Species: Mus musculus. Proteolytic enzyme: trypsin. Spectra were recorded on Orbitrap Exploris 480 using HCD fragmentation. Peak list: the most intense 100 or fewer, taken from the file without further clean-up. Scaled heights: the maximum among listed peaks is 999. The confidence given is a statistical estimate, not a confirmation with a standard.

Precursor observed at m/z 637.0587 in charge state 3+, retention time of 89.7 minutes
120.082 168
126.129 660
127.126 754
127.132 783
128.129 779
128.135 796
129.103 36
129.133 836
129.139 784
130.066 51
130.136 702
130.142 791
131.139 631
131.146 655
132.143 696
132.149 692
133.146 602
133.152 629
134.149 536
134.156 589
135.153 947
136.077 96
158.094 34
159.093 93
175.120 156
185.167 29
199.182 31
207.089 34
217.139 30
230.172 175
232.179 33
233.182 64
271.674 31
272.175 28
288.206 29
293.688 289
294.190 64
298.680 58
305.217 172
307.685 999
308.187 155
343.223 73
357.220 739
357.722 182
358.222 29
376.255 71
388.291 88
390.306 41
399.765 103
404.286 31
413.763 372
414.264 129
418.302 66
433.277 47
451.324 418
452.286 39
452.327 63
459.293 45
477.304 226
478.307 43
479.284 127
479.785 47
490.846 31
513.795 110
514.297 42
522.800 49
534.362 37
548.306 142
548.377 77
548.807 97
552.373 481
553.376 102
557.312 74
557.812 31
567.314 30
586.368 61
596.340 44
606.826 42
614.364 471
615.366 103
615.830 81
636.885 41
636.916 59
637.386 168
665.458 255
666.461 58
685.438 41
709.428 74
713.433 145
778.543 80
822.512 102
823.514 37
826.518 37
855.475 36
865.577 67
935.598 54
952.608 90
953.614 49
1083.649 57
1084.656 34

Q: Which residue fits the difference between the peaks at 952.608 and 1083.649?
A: Peak-to-peak difference 131.041; matches methionine (M), residue mass 131.040.

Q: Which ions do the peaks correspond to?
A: 126.13 reporter ion | 127.13 reporter ion | 127.13 reporter ion | 128.13 reporter ion | 128.14 reporter ion | 129.13 reporter ion | 129.14 reporter ion | 130.14 reporter ion | 130.14 reporter ion | 131.14 reporter ion | 131.15 reporter ion | 132.14 reporter ion | 132.15 reporter ion | 133.15 reporter ion | 133.15 reporter ion | 134.15 reporter ion | 134.16 reporter ion | 135.15 reporter ion | 298.68 b3-H2O^2 | 305.22 cleaved tag | 307.69 b3^2 | 308.19 b3^2 13C | 357.22 b4^2 | 357.72 b4^2 13C | 358.22 b4^2 13C2 | 376.26 b1 | 413.76 b5^2 | 414.26 b5^2 13C | 451.32 y1 | 452.33 y1 13C | 459.29 b2-H2O | 477.30 b2 | 478.31 b2 13C | 479.28 b6^2 | 479.79 b6^2 13C | 513.80 b7-H2O^2 | 514.30 b7-H2O^2 13C | 522.80 b7^2 | 534.36 y2-H2O | 552.37 y2 | 553.38 y2 13C | 557.31 b8-H2O^2 | 557.81 b8-H2O^2 13C | 586.37 a3 | 614.36 b3 | 615.37 b3 13C | 665.46 y3 | 666.46 y3 13C | 685.44 a4 | 713.43 b4 | 778.54 y4 | 826.52 b5 | 865.58 y5 | 952.61 y6 | 953.61 y6 13C | 1083.65 y7 | 1084.66 y7 13C

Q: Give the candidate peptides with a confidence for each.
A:
1. [TMTpro]-ATHVIMSSLITK[TMTpro]	confident